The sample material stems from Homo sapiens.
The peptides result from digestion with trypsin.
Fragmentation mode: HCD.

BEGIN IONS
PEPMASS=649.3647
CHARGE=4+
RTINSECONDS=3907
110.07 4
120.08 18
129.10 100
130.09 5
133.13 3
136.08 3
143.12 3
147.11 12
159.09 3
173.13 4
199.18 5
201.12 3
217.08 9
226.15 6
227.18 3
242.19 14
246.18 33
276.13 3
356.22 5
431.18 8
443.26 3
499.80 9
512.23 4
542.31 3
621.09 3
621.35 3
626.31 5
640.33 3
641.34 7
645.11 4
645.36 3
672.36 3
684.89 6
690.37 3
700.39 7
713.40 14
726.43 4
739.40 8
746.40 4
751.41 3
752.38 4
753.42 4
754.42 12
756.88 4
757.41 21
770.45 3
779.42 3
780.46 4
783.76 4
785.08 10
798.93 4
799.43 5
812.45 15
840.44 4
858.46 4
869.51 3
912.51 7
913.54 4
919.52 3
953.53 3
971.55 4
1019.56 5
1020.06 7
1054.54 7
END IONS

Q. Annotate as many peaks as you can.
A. 129.10 (y1-H2O), 130.09 (y1-NH3), 147.11 (y1), 173.13 (int(SL-CO)), 201.12 (int(SL)), 217.08 (int(TD)), 226.15 (int(PK)), 242.19 (b2), 246.18 (y2), 431.18 (int(TDVD)), 443.26 (y8^2+), 499.80 (y9^2+), 621.09 (y23^4+), 626.31 (int(PKVEGD)), 641.34 (y12-H2O^2+), 645.11 (precursor-NH3^4+), 645.36 (precursor-NH3^4+ isotope), 672.36 (b6), 700.39 (y6), 739.40 (y7-H2O), 751.41 (y21^3+), 753.42 (b7-H2O), 757.41 (y7), 783.76 (b22^3+), 785.08 (y22^3+), 798.93 (b15^2+), 799.43 (b15^2+ isotope), 812.45 (y15^2+), 840.44 (b8-H2O), 858.46 (b8), 912.51 (y17^2+), 919.52 (b17^2+), 953.53 (b9-H2O), 971.55 (b9), 1019.56 (y19^2+), 1020.06 (y19^2+ isotope)

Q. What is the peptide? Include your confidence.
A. LKTDVDVSLPKVEGDLKGPEIDVK (0.99)